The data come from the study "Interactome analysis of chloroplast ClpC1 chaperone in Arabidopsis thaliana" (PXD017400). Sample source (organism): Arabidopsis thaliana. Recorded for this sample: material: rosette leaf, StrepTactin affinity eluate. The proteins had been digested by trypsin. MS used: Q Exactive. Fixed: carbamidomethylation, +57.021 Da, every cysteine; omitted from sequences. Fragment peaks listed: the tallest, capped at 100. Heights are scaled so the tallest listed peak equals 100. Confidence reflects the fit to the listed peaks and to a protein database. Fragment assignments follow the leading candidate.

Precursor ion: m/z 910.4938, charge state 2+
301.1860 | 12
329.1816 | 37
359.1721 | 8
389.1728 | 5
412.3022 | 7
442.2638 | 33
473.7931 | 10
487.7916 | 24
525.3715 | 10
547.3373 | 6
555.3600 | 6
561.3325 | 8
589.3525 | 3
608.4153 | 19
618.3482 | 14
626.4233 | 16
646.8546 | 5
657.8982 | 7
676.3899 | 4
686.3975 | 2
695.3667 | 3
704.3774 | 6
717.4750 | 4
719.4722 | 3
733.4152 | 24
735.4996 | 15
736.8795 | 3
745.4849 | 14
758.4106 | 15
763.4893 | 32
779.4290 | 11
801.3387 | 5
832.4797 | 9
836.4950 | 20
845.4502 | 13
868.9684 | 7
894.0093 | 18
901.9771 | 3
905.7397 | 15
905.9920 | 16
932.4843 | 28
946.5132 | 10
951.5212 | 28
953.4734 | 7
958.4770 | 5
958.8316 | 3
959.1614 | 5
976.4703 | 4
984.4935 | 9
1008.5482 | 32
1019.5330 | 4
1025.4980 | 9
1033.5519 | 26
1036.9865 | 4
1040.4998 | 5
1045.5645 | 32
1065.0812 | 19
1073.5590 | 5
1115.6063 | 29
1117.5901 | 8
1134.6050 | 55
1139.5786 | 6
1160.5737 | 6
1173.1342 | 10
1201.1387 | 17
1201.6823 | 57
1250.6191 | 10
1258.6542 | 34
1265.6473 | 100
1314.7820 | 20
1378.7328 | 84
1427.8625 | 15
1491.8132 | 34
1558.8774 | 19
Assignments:
301.1860	a3
329.1816	b3
442.2638	b4
555.3600	b5
589.3525	y5
676.3899	y6
686.3975	b6
733.4152	y7
832.4797	y8
901.9771	precursor-NH3++
946.5132	y9
1033.5519	y10
1117.5901	y11-NH3
1134.6050	y11
1265.6473	y12
1378.7328	y13
1491.8132	y14
Sequence: NTLLIMTSNVGSSVIE[Methyl]K [75%] / NTLLIMTSNVGSSVIEK[Methyl] [10%]
The site of the modification is ambiguous.